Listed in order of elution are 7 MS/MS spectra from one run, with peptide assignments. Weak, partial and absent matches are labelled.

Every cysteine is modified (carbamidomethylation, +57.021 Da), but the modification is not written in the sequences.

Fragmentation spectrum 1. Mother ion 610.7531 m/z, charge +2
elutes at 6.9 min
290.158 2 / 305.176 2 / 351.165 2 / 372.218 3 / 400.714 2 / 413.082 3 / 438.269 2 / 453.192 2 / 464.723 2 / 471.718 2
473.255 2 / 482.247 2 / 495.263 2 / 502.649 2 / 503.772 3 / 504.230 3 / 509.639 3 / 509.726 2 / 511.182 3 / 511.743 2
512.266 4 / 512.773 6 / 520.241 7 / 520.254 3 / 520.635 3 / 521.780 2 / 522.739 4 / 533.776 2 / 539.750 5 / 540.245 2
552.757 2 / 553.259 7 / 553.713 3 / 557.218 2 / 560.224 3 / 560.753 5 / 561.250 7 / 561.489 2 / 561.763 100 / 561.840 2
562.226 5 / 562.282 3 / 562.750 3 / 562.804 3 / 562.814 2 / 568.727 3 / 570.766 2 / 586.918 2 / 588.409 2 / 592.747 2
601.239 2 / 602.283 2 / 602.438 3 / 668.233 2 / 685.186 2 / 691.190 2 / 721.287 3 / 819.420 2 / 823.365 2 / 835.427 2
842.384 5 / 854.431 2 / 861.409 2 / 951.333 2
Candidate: T[+79.9663]PTSS[+79.9663]GKPSAK (prob. 0.30) / T[+79.9663]PTSSGKPS[+79.9663]AK (prob. 0.25) / T[+79.9663]PTS[+79.9663]SGKPSAK (prob. 0.25) / T[+79.9663]PT[+79.9663]SSGKPSAK (prob. 0.15)
Ion assignments (best match): 561.76 -> prec-H3PO4^2, 520.24 -> y10^2, 721.29 -> b7-H3PO4, 305.18 -> y3, 471.72 -> y9^2, 453.19 -> b9-H3PO4^2, 823.37 -> y8-H2O

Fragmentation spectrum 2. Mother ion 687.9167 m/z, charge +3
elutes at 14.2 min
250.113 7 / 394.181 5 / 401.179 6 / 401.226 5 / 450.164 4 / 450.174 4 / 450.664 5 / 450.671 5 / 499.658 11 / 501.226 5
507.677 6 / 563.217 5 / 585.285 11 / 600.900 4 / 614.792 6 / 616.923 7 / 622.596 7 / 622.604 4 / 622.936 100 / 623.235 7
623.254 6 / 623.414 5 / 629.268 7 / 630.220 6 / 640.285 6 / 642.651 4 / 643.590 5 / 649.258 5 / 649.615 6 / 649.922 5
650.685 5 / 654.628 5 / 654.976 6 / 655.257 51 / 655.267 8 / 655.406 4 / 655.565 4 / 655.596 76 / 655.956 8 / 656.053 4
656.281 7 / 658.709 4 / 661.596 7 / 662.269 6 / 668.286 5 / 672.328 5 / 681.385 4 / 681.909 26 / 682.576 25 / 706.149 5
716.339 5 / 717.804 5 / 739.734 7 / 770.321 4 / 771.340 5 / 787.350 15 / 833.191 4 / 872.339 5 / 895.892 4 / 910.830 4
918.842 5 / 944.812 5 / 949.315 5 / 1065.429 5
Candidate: RHQYSDYDY[+79.9663]HS[+79.9663]SSEK (prob. 0.35) / RHQYSDYDY[+79.9663]HSS[+79.9663]SEK (prob. 0.30) / RHQYSDYDY[+79.9663]HSSS[+79.9663]EK (prob. 0.15) / another sequence or form (prob. 0.20)
Ion assignments (best match): 655.26 -> prec-H3PO4^3, 681.91 -> prec-H2O^3, 787.35 -> b6, 585.29 -> b4, 507.68 -> y8-H3PO4^2, 949.32 -> b14-H2O^2, 672.33 -> b5, 1065.43 -> b8, 394.18 -> b6^2, 944.81 -> y14-NH3^2, 450.16 -> y7-H3PO4^2, 770.32 -> b6-NH3

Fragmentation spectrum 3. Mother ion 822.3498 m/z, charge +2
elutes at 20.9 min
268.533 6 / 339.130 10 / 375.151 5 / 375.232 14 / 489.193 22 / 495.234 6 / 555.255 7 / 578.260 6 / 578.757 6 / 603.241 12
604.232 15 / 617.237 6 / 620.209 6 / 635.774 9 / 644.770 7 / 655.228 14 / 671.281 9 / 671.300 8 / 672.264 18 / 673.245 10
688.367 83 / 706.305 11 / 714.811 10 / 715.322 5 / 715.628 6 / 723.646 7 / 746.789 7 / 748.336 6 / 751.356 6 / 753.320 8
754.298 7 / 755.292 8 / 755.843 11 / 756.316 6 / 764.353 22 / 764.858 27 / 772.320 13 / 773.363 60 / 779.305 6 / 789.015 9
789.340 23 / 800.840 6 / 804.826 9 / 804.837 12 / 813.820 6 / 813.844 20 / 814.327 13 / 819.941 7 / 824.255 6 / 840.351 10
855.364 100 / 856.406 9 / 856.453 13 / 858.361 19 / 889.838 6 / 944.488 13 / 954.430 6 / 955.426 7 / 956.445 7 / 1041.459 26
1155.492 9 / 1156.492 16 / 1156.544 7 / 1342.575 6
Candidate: ESSANNSVS[+79.9663]PSESLR (prob. 0.95)
Calculated mass: 1642.6836 Da; Order not fixed by the main ion series: E1-A4, P10-E12, S13-R15
Ion assignments: 855.36 -> y7, 688.37 -> y6, 773.36 -> prec-H3PO4^2, 1041.46 -> y9, 789.34 -> b8, 489.19 -> b5, 813.84 -> prec-NH3^2, 858.36 -> b9-H3PO4, 672.26 -> b7-H2O, 375.23 -> y3, 772.32 -> b8-NH3, 856.45 -> y8-H3PO4, 603.24 -> b6, 673.25 -> b7-NH3, 1155.49 -> y10, 955.43 -> b10-H3PO4, 578.76 -> y10^2 isotope, 578.26 -> y10^2, 954.43 -> y8, 375.15 -> b4

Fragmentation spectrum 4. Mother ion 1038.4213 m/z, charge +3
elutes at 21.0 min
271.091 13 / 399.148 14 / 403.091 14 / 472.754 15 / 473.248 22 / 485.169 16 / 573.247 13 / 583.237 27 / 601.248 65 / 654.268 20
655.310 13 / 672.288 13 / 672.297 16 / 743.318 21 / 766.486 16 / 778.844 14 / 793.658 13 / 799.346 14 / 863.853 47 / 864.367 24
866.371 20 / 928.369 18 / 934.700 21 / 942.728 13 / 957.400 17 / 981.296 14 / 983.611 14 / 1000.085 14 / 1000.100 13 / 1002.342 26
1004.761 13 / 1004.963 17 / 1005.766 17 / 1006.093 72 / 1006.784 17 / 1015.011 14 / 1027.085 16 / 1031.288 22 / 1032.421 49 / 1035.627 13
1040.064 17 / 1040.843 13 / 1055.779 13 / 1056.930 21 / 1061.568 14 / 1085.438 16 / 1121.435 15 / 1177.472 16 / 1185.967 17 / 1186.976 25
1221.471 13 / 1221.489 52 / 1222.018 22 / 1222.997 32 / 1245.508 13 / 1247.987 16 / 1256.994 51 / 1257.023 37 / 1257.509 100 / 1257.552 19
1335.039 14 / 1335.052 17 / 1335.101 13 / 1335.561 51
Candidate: EDAEGVAAEEEQEGDS[+79.9663]GEQETGATDARPR (prob. 0.45) / EDAEGVAAEEEQEGDSGEQETGAT[+79.9663]DARPR (prob. 0.25) / EDAEGVAAEEEQEGDSGEQET[+79.9663]GATDARPR (prob. 0.20)
Ion assignments (best match): 601.25 -> b6, 1221.49 -> y22^2, 1335.56 -> y25^2 isotope, 1256.99 -> y23^2, 1032.42 -> prec-H2O^3, 863.85 -> y16^2, 583.24 -> b6-H2O, 743.32 -> b8, 1056.93 -> y19^2, 654.27 -> b7-H2O, 1257.55 -> y24-H3PO4^2, 928.37 -> y17^2, 1005.77 -> prec-H3PO4^3, 1185.97 -> y21^2, 1335.05 -> y25^2, 1177.47 -> y21-NH3^2, 1247.99 -> y23-H2O^2, 472.75 -> y9^2, 1121.44 -> y20^2, 573.25 -> a6, 672.29 -> b7

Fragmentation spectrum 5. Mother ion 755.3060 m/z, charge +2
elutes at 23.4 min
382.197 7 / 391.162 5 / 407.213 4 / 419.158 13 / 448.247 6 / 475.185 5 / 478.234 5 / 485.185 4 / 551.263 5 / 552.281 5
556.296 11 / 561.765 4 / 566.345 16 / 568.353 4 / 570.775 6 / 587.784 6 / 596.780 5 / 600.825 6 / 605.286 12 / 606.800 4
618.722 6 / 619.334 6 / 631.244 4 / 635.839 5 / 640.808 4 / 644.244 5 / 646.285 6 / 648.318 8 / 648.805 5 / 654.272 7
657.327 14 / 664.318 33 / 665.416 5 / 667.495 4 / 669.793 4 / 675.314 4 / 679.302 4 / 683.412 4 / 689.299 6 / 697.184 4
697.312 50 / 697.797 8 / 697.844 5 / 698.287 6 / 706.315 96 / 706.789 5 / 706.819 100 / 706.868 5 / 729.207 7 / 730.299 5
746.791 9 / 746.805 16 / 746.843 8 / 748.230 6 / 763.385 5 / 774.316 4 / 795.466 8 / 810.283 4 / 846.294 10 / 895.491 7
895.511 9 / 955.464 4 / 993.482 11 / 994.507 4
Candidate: DSS[+79.9663]FTEVPRS[+79.9663]PK (prob. 0.95)
Calculated mass: 1508.5950 Da; Order not fixed by the main ion series: T5-E6, P8-K12
Ion assignments: 706.82 -> prec-H3PO4^2 isotope, 706.32 -> prec-H3PO4^2, 664.32 -> y5, 566.35 -> y5-H3PO4, 419.16 -> b4-H3PO4, 605.29 -> y10-H3PO4^2, 993.48 -> y8, 846.29 -> b7, 746.79 -> prec-NH3^2, 697.80 -> y11^2, 895.49 -> y8-H3PO4, 382.20 -> y6^2, 729.21 -> b6-H2O, 654.27 -> y10^2, 448.25 -> y8-H3PO4^2, 570.78 -> y9^2, 648.81 -> y11-H3PO4^2, 763.39 -> y6, 665.42 -> y6-H3PO4, 561.77 -> y9-H2O^2

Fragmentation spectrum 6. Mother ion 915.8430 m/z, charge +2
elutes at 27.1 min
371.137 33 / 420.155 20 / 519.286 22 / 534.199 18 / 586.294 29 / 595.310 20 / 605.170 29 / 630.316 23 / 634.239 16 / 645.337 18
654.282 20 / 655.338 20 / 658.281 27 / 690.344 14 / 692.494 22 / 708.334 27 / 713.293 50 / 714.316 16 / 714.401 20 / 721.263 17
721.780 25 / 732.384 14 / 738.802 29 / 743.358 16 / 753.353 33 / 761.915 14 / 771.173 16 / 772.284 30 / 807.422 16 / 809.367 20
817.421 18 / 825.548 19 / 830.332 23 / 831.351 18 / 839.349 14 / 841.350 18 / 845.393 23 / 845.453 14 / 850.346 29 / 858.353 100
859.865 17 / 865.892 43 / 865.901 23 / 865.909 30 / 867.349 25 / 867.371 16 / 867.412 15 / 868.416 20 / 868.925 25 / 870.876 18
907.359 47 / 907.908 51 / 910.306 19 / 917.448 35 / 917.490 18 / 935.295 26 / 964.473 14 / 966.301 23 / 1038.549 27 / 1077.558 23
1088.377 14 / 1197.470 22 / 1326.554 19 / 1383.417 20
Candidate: EQMMNSS[+79.9663]ISS[+79.9663]GSGSLR (prob. 0.35) / EQMMNSSIS[+79.9663]S[+79.9663]GSGSLR (prob. 0.15) / EQMMNSS[+79.9663]IS[+79.9663]SGSGSLR (prob. 0.10) / EQMMNSS[+79.9663]ISSGS[+79.9663]GSLR (prob. 0.05) / another sequence or form (prob. 0.35)
Ion assignments (best match): 371.14 -> b3-H2O, 721.78 -> y13^2, 830.33 -> y8, 519.29 -> y5, 1197.47 -> y11, 645.34 -> y7-H3PO4, 721.26 -> b6, 634.24 -> b5, 845.45 -> y9-H3PO4, 1088.38 -> b9

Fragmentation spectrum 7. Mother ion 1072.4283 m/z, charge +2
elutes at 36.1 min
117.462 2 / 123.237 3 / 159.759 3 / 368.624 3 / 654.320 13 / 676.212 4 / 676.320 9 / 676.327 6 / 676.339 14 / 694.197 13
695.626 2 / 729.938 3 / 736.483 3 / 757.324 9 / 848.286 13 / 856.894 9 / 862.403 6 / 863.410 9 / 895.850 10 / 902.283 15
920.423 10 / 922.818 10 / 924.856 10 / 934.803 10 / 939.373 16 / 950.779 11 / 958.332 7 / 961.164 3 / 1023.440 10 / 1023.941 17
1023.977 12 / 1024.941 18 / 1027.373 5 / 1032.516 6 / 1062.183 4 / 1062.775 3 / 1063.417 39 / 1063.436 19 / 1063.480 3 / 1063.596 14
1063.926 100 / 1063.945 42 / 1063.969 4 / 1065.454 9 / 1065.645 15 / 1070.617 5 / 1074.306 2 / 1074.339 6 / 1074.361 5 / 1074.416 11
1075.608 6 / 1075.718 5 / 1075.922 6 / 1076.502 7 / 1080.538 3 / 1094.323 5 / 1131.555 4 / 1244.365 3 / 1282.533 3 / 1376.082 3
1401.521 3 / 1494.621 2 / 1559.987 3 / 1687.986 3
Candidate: EHSPY[+79.9663]GPS[+79.9663]PLGWPSSETR (prob. 0.60) / EHS[+79.9663]PYGPS[+79.9663]PLGWPSSETR (prob. 0.15) / EHS[+79.9663]PY[+79.9663]GPSPLGWPSSETR (prob. 0.15)
Ion assignments (best match): 1063.93 -> prec-NH3^2, 1063.42 -> prec-H2O^2, 1023.94 -> prec-H3PO4^2 isotope, 939.37 -> y16^2, 848.29 -> b7, 895.85 -> y15^2, 1023.44 -> prec-H3PO4^2, 1032.52 -> y9, 676.33 -> y6, 862.40 -> y7, 1094.32 -> b9-H2O, 676.21 -> b5-H2O

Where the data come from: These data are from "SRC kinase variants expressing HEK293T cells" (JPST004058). The sample analysed here came from Homo sapiens. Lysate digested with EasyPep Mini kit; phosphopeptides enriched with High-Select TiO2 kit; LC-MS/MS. Recorded for this sample: strain: HEK293T; material: cell lysate; extract: TiO2 phosphopeptide enrichment. The protease used was trypsin.